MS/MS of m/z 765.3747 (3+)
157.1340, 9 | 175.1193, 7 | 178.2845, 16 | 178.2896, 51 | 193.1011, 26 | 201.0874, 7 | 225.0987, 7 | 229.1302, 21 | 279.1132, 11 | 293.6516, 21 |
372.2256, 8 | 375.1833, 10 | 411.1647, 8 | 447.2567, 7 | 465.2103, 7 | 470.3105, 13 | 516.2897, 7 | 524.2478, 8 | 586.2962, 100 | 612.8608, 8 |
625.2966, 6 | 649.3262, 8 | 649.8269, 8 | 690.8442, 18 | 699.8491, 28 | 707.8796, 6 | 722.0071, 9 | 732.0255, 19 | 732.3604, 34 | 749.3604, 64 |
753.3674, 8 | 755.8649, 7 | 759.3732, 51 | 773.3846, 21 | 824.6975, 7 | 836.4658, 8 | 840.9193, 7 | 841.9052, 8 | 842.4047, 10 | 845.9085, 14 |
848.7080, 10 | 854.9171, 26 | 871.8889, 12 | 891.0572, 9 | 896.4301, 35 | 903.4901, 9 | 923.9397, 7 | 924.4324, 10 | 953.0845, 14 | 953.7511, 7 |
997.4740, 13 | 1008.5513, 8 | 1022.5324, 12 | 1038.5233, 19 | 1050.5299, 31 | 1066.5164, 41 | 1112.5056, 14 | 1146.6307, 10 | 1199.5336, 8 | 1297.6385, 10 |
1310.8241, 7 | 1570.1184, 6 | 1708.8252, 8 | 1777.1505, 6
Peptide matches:
  IGATTHVGVTASSDTFYPGQER [90%]
Modified residues: none
Chemical formula: C99H152N28O35
Precursor error: +2.1 ppm
Share of listed intensity explained: 47%
Backbone bonds with an ion: 9 of 21
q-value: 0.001
Species: Escherichia coli
Termini: one end was not made by the enzyme
Stretches of unproven order: I1-V9, T10-A11, P18-E21
Identified fragments:
586.2962 y5
749.3604 y6
759.3732 precursor-H2O³⁺
896.4301 y7
699.8491 b15²⁺
854.9171 b17²⁺
293.6516 y5²⁺
773.3846 b16²⁺
690.8442 b15-H2O²⁺
1112.5056 y9
845.9085 b17-H2O²⁺
997.4740 y8
1297.6385 b14
375.1833 y6²⁺
649.8269 b14²⁺ isotope
1008.5513 b11
1708.8252 b17
649.3262 b14²⁺
836.4658 b9
1199.5336 y10
175.1193 y1

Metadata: Material from Escherichia coli was analysed. Experimental condition: fraction: peptide SEC fraction 9. Protein cleavage by trypsin. Instrument: Orbitrap Fusion Lumos (fragmentation by HCD).